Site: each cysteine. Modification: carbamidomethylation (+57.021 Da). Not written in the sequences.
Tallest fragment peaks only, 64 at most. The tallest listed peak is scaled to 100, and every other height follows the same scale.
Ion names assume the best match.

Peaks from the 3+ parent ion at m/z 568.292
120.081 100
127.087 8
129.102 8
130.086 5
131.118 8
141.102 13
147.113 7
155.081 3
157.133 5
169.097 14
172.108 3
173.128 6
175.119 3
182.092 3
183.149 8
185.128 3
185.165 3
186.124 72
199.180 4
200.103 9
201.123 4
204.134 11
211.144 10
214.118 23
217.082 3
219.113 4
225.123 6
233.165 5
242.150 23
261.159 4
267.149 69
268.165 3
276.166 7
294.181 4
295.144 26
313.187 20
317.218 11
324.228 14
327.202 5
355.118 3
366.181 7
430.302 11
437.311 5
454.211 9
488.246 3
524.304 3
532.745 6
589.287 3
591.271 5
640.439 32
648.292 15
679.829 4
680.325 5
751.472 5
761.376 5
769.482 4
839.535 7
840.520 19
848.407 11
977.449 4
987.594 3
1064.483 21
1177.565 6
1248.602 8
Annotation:
147.113  y1
294.181  y2
454.211  y3
591.271  y4
648.292  y5
761.376  y6
848.407  y7
977.449  y8
1064.483  y9
532.745  y9^2
1177.565  y10
589.287  y10^2
1248.602  y11
214.118  b2
327.202  b3
129.102  y1-H2O
130.086  y1-NH3
679.829  y12-H2O^2
680.325  y12-NH3^2
186.124  a2
157.133  int. AI-CO
172.108  int. QA-CO
173.128  int. IS-CO
185.128  int. AI
200.103  int. QA
201.123  int. IS
217.082  int. SE
242.150  int. LQ
313.187  int. LQA
355.118  int. GHC
120.081  immonium F
Putative peptide: NVLQAISESIGHCFK (confidence 0.99)
Modified residues: only the fixed ones; Elemental formula: C74H119N21O23S; Backbone bonds with an ion: 13 of 14; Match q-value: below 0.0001; Neutral mass: 1701.854 Da
Another precursor seems to contribute: FFAQPILLGK/2 at m/z 567.34, with y2 204.134, b2 295.144, y3 317.218, b3 366.181, y4 430.302, y6 640.439, y8 839.535

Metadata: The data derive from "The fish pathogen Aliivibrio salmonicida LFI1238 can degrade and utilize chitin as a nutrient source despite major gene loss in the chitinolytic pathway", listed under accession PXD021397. Source organism: Aliivibrio salmonicida LFI1238. The proteins underwent trypsin digestion. Precursors were fragmented using HCD; instrument: Q Exactive.